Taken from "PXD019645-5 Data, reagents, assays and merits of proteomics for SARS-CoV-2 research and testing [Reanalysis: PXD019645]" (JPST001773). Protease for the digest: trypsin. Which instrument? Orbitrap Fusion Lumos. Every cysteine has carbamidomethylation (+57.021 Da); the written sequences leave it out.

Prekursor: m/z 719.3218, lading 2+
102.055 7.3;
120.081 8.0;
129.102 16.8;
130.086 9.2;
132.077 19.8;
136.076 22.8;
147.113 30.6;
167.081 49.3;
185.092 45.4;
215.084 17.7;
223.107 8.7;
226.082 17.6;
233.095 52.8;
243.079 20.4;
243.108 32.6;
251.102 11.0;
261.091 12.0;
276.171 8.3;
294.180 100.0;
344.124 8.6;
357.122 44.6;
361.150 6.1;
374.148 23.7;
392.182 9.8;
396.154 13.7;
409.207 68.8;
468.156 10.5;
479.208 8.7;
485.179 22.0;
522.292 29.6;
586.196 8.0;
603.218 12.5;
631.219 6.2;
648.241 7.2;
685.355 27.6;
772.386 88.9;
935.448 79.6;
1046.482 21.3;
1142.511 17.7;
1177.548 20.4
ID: EMNQYSYIDFK
Est. probability: 0.99
Error: +0.6 ppm | Matched intensity: 76% | Bond coverage: 8 of 10 | Residues whose order the peaks leave open: E1-M2, N3-Q4
Marked peaks:
y(2)+	294.180
y(6)+	772.386
y(7)+	935.448
y(3)+	409.207
a(2)+	233.095
b(3)-H2O+	357.122
internal NQ	243.108
y(1)+	147.113
y(4)+	522.292
y(5)+	685.355
internal MNQ	374.148
imm Y	136.076
b(4)-H2O+	485.179
y(8)-NH3+	1046.482
b(2)-H2O+	243.079
y(9)+	1177.548
y(1)-H2O+	129.102
b(2)+	261.091
internal YS	251.102
y(3)-NH3+	392.182
y(1)-NH3+	130.086
internal YS-CO	223.107
y(2)-H2O+	276.171
imm F	120.081
a(1)+	102.055
b(5)-H2O+	648.241